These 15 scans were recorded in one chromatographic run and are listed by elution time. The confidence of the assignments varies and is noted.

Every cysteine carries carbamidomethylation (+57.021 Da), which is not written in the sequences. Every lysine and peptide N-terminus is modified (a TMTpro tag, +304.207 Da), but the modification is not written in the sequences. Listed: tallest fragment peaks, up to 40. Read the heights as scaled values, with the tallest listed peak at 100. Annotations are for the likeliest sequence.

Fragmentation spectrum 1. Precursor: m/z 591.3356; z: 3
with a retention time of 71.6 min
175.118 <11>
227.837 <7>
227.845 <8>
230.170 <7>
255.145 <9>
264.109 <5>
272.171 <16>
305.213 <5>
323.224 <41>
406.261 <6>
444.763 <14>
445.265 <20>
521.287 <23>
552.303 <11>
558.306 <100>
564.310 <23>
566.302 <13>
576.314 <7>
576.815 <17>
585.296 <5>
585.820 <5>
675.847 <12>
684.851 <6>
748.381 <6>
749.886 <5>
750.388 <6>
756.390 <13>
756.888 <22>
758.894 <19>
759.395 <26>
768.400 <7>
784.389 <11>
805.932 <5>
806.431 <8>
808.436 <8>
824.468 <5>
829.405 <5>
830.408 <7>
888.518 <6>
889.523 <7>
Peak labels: 824.47 (b4); 552.30 (b7-H2O^2+); 305.21 (cleaved tag)
Matches:
#1 REPHPAEAEK	tentative, 60%

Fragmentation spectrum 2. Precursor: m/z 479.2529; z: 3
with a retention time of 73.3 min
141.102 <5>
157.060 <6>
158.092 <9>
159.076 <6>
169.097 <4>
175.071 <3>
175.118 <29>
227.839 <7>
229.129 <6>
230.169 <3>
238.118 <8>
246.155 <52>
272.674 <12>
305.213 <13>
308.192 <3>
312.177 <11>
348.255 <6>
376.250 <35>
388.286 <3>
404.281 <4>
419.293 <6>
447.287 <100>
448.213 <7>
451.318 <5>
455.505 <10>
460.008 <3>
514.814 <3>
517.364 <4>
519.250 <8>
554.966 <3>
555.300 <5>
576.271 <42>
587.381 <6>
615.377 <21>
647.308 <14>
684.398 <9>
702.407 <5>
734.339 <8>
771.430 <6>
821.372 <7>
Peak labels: 175.12 (y1); 246.16 (y2); 448.21 (y4); 519.25 (y5); 576.27 (y6); 647.31 (y7); 734.34 (y8); 821.37 (y9); 376.25 (b1); 447.29 (b2); 615.38 (b4); 702.41 (b5); 158.09 (y1-NH3); 229.13 (y2-NH3); 684.40 (b5-H2O); 771.43 (b6-H2O); 348.26 (a1); 419.29 (a2); 587.38 (a4); 141.10 (AP-CO internal); 157.06 (SS-H2O internal); 159.08 (AS internal); 169.10 (AP internal); 175.07 (SS internal); 305.21 (cleaved tag)
Matches:
#1 AAPASSAGASDAR	firm, 99%

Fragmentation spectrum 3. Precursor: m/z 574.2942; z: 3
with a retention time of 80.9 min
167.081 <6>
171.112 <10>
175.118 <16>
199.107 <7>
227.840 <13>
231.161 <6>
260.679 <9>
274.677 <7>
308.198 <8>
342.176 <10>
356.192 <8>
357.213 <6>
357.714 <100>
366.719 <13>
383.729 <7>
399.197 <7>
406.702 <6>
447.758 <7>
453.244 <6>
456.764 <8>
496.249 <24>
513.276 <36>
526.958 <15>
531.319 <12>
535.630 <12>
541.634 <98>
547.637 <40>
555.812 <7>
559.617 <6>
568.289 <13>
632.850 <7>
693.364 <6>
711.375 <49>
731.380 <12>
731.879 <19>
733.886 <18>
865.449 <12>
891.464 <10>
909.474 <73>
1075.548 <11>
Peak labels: 175.12 (y1); 513.28 (y5); 711.38 (y7); 356.19 (y7^2+); 909.47 (y9); 231.16 (b1^2+); 274.68 (b2^2+); 406.70 (b4^2+); 342.18 (y3-NH3); 399.20 (y4-NH3); 496.25 (y5-NH3); 693.36 (y7-H2O); 891.46 (y9-H2O); 1075.55 (y11-H3PO4); 531.32 (b2-NH3); 357.71 (b4-H3PO4^2+); 456.76 (b6-H3PO4^2+); 555.81 (b8-H3PO4^2+); 632.85 (b10-H3PO4^2+); 541.63 (parent-H3PO4^3+); 568.29 (parent-H2O^3+); 171.11 (PT-CO internal); 199.11 (PT internal)
Matches:
#1 RSPS[Phospho]PTPTPGPSR	firm, 99%

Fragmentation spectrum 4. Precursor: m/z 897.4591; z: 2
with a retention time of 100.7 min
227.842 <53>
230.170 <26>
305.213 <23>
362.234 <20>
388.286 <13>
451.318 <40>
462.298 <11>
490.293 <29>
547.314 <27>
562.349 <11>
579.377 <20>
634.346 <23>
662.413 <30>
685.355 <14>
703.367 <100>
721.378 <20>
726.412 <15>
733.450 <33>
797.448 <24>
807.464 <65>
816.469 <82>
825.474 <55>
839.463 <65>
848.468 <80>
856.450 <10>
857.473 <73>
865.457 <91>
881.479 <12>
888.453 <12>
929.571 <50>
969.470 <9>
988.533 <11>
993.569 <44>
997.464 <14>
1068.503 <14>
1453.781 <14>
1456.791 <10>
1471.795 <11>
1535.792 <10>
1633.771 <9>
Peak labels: 451.32 (y1); 579.38 (y2); 726.41 (y3); 797.45 (y4); 993.57 (y6); 362.23 (b1); 490.29 (b2); 547.31 (b3); 634.35 (b4); 997.46 (b7); 1068.50 (b8); 562.35 (y2-NH3); 662.41 (y3-CH4SO); 733.45 (y4-CH4SO); 929.57 (y6-CH4SO); 703.37 (b5-H3PO4); 462.30 (a2); 969.47 (a7); 848.47 (parent-H3PO4^2+); 865.46 (parent-CH4SO^2+); 888.45 (parent-H2O^2+); 305.21 (cleaved tag)
Matches:
#1 GQGSS[Phospho]PVAM[Oxidation]QK	firm, 99%

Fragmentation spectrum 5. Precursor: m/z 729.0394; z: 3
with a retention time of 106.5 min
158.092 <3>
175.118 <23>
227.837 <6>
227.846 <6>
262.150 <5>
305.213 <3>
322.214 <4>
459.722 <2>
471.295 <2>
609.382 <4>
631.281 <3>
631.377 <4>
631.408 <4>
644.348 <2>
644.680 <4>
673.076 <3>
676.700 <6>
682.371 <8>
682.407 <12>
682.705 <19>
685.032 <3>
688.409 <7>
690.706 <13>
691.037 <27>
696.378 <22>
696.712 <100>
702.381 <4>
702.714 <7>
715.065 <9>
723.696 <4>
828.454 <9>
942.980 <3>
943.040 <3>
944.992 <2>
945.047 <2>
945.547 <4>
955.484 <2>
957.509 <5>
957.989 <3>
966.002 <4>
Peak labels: 175.12 (y1); 459.72 (y7^2+); 158.09 (y1-NH3); 322.21 (b3-H3PO4^2+); 471.30 (b6-H3PO4^2+); 696.38 (parent-H3PO4^3+); 305.21 (cleaved tag)
Matches:
#1 RLS[Phospho]QIGVENTEENRR	good, 90%

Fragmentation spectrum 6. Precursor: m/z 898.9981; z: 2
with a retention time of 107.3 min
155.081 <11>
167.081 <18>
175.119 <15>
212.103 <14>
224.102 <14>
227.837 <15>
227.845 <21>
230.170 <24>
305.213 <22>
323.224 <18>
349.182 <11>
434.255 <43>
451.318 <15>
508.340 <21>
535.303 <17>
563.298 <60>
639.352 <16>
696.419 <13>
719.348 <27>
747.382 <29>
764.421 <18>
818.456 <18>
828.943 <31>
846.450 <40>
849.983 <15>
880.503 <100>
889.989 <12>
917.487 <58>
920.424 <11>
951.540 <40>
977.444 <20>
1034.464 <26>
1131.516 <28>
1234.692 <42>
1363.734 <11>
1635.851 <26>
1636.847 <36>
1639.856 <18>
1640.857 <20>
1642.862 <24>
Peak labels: 451.32 (y1); 508.34 (y2); 696.42 (y4); 880.50 (y6); 951.54 (y7); 1234.69 (y10); 1363.73 (y11); 434.26 (b1); 563.30 (b2); 747.38 (b4); 846.45 (b5); 917.49 (b6); 535.30 (a2); 818.46 (a5); 889.99 (parent-H2O^2+); 305.21 (cleaved tag)
Matches:
#1 EEPSVAPSSTGK	firm, 99%

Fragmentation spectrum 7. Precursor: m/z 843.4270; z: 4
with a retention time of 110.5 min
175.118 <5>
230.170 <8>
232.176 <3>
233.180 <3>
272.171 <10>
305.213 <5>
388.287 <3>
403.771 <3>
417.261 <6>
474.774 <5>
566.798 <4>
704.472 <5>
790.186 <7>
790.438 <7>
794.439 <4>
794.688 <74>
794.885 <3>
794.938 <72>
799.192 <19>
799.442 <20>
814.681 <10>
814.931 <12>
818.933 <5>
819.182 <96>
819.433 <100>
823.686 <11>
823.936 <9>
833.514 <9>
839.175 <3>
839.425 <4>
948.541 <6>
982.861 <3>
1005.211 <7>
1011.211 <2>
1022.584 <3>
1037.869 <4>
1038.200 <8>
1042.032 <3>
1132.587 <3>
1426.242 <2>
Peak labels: 175.12 (y1); 272.17 (y2); 704.47 (y3); 833.51 (y4); 417.26 (y4^2+); 948.54 (y5); 474.77 (y5^2+); 1132.59 (y7-H3PO4); 566.80 (y7-H3PO4^2+); 403.77 (b2-H3PO4^2+); 818.93 (parent-H3PO4^4+); 839.18 (parent-NH3^4+); 305.21 (cleaved tag); 839.43 (parent-NH3^4+ isotope)
Matches:
#1 KS[Phospho]SSISEEKGDS[Phospho]DDEKPR	fair, 65%
#2 KSS[Phospho]SISEEKGDS[Phospho]DDEKPR	speculative, 10%
#3 KSSS[Phospho]ISEEKGDS[Phospho]DDEKPR	speculative, 10%
#4 KSSSIS[Phospho]EEKGDS[Phospho]DDEKPR	speculative, 5%

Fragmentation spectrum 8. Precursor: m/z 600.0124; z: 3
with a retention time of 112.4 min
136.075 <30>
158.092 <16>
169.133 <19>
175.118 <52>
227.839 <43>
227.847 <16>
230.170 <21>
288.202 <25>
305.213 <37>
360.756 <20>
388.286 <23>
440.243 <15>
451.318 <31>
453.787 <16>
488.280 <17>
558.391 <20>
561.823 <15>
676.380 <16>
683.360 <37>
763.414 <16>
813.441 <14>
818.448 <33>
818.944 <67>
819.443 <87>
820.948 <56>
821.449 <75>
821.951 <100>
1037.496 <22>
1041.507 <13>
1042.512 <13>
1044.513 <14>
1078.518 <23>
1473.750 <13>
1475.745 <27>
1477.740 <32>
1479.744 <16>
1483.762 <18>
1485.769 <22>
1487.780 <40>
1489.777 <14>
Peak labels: 451.32 (y1); 360.76 (y3^2+); 453.79 (y5^2+); 561.82 (y7^2+); 676.38 (b3); 763.41 (b4); 1078.52 (b7); 305.21 (cleaved tag)
Matches:
#1 LEESEGELRK	good, 90%

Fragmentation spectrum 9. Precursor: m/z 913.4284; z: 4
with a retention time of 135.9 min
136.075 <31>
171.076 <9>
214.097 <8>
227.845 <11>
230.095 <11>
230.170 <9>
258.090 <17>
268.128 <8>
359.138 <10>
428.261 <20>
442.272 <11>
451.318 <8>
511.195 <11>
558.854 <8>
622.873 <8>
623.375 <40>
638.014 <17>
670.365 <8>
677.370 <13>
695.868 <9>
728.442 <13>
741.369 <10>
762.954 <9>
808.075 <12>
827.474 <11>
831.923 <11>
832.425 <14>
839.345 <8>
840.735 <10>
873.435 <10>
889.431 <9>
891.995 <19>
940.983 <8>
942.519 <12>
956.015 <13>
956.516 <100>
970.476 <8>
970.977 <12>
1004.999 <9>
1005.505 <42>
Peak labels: 428.26 (y4); 839.35 (y7); 695.87 (b9^2+); 831.92 (b12^2+); 970.48 (b14^2+); 741.37 (y7-H3PO4); 136.08 (immonium Y); 832.43 (b12^2+ isotope); 970.98 (b14^2+ isotope)
Matches:
#1 ERPISM[Oxidation]INEASNYNVTSDYAVHPM[Oxidation]S[Phospho]PVGR	tentative, 60%

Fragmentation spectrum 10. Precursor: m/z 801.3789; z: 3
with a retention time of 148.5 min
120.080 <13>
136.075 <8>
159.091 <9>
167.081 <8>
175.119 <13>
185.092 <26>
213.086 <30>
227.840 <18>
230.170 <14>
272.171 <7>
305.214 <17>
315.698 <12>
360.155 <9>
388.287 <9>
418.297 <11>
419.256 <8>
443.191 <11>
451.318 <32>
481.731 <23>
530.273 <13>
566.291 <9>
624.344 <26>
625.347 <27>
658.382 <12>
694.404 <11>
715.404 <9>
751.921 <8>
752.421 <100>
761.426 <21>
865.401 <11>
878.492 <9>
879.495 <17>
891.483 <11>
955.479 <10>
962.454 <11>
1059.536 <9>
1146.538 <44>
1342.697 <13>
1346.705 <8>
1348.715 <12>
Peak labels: 175.12 (y1); 566.29 (y4); 865.40 (y7); 962.45 (y8); 481.73 (y8^2+); 1146.54 (y10); 419.26 (b1); 658.38 (b4-H3PO4); 715.40 (b5-H3PO4); 1059.54 (b8-H3PO4); 1342.70 (b11-H3PO4); 136.08 (immonium Y); 305.21 (cleaved tag)
Matches:
#1 NVS[Phospho]AGTQDVPSPPSDYVER	good, 95%

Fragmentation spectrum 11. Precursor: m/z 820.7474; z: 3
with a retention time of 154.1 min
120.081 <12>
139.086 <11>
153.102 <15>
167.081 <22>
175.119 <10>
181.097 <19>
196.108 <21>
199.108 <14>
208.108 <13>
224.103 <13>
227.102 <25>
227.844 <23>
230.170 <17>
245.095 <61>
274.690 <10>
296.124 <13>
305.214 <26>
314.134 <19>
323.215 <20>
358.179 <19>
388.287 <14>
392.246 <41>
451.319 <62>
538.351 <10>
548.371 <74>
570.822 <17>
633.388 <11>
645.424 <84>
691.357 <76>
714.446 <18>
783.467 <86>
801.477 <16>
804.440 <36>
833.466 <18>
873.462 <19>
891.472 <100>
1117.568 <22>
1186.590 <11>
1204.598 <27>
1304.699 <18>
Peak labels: 451.32 (y1); 548.37 (y2); 274.69 (y2^2+); 645.42 (y3); 323.22 (y3^2+); 392.25 (b1); 691.36 (b4); 804.44 (b5); 891.47 (b6); 1117.57 (b8); 1204.60 (b9); 714.45 (y4-H3PO4); 801.48 (y5-H3PO4); 873.46 (b6-H2O); 1186.59 (b9-H2O); 199.11 (PE-CO internal); 227.10 (PE internal); 245.10 (PM[Oxidation] internal); 296.12 (SPE-H2O internal); 314.13 (SPE internal); 358.18 (PM[Oxidation]L internal); 305.21 (cleaved tag)
Matches:
#1 SPSDLSPESPM[Oxidation]LSS[Phospho]PPK	good, 95%

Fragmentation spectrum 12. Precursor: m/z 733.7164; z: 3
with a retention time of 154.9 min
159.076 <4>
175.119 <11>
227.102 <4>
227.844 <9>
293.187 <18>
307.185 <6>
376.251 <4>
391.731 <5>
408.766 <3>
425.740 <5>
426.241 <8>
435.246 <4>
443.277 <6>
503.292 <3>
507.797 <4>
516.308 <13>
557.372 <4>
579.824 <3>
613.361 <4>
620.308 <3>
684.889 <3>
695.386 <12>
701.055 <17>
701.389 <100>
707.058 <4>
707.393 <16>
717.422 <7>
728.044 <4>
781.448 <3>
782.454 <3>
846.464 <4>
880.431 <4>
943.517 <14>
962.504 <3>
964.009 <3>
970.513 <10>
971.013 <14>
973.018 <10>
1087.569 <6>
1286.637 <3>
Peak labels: 175.12 (y1); 503.29 (y4); 717.42 (y6); 846.46 (y7); 943.52 (y8); 1087.57 (y10); 408.77 (b4^2+); 557.37 (b2-NH3); 443.28 (b5-H3PO4^2+); 507.80 (b6-H3PO4^2+); 579.82 (b8-H3PO4^2+); 701.06 (parent-H3PO4^3+); 728.04 (parent-NH3^3+)
Matches:
#1 LRLES[Phospho]EGSPETLTNLR	firm, 99%

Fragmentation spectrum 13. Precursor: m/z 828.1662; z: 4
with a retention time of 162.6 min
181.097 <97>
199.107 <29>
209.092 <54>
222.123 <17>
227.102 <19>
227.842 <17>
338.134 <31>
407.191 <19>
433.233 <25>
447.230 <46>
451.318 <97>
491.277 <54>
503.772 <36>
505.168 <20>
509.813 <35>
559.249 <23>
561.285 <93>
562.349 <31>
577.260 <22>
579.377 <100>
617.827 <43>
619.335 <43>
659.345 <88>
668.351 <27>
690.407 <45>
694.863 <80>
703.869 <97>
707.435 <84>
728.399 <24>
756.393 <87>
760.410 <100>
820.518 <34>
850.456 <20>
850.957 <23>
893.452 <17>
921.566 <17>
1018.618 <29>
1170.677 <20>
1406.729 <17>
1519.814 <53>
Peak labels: 451.32 (y1); 579.38 (y2); 707.44 (y3); 820.52 (y4); 921.57 (y5); 1018.62 (y6); 509.81 (y6^2+); 491.28 (b2); 619.34 (b3); 756.39 (b4); 893.45 (b5); 447.23 (b5^2+); 503.77 (b6^2+); 561.29 (b7^2+); 617.83 (b8^2+); 668.35 (b9^2+); 1406.73 (b10); 703.87 (b10^2+); 1519.81 (b11); 760.41 (b11^2+); 562.35 (y2-NH3); 690.41 (y3-NH3); 659.35 (b9-H2O^2+); 694.86 (b10-H2O^2+); 850.46 (b13-H3PO4^2+); 728.40 (a4); 181.10 (PT-H2O internal); 199.11 (PT internal); 209.09 (PE-H2O internal); 227.10 (PE internal); 505.17 (PT[Phospho]PE internal); 850.96 (b13-H3PO4^2+ isotope)
Matches:
#1 ADQHHLDLTALPT[Phospho]PEST[Phospho]PTLQQK	tentative, 60%
#2 ADQHHLDLTALPT[Phospho]PES[Phospho]TPTLQQK	speculative, 35%

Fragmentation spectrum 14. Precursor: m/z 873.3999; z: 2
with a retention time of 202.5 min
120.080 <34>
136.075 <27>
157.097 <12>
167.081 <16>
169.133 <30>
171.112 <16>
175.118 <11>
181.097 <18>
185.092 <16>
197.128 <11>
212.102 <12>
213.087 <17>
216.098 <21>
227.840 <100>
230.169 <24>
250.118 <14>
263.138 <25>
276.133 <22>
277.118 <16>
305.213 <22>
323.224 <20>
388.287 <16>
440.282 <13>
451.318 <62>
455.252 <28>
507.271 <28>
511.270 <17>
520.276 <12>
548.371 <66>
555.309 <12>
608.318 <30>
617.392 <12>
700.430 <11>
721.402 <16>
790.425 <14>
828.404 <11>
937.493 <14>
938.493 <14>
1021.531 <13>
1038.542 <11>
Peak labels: 507.27 (b2); 608.32 (b3); 721.40 (b4); 276.13 (y2-H2O); 277.12 (y2-NH3); 790.43 (b5-H3PO4); 937.49 (b6-H3PO4); 1038.54 (b7-H3PO4); 120.08 (immonium F); 305.21 (cleaved tag); 938.49 (b6-H3PO4 isotope)
Matches:
#1 SDTIS[Phospho]FTQTSQF	fair, 80%
#2 SDTISFT[Phospho]QTSQF	speculative, 10%
#3 SDTISFTQTS[Phospho]QF	speculative, 5%
#4 SDTISFTQT[Phospho]SQF	speculative, 5%

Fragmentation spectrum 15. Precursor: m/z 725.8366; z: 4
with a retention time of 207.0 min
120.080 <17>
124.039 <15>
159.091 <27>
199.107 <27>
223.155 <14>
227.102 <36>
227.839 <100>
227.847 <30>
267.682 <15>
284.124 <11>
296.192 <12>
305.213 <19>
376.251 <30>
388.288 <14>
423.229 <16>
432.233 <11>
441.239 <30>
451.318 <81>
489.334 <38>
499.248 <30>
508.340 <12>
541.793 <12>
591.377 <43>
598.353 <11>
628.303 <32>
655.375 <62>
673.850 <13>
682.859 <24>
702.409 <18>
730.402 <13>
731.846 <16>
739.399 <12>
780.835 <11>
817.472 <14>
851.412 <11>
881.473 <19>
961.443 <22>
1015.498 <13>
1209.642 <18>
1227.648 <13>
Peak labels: 451.32 (y1); 598.35 (y2); 655.38 (y3); 881.47 (y5); 441.24 (y5^2+); 376.25 (b1); 489.33 (b2); 780.84 (b11^2+); 591.38 (y3-CH4SO); 817.47 (y5-CH4SO); 432.23 (y5-H2O^2+); 730.40 (b5-H3PO4); 731.85 (b11-H3PO4^2+); 961.44 (b14-H3PO4^2+); 284.12 (PEG internal); 159.09 (immonium W); 305.21 (cleaved tag)
Matches:
#1 AIGS[Phospho]DTS[Phospho]DIVHIWCPEGM[Oxidation]K	tentative, 55%
#2 AIGS[Phospho]DT[Phospho]SDIVHIWCPEGM[Oxidation]K	speculative, 25%
#3 AIGSDT[Phospho]S[Phospho]DIVHIWCPEGM[Oxidation]K	speculative, 10%

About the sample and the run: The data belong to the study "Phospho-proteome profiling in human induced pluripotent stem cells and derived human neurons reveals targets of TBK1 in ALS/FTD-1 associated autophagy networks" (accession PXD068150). Taxon: Homo sapiens. Sample conditions: method: TMTpro 18-plex, Orbitrap HCD MS2. Cleaved with trypsin. Fragmented by HCD.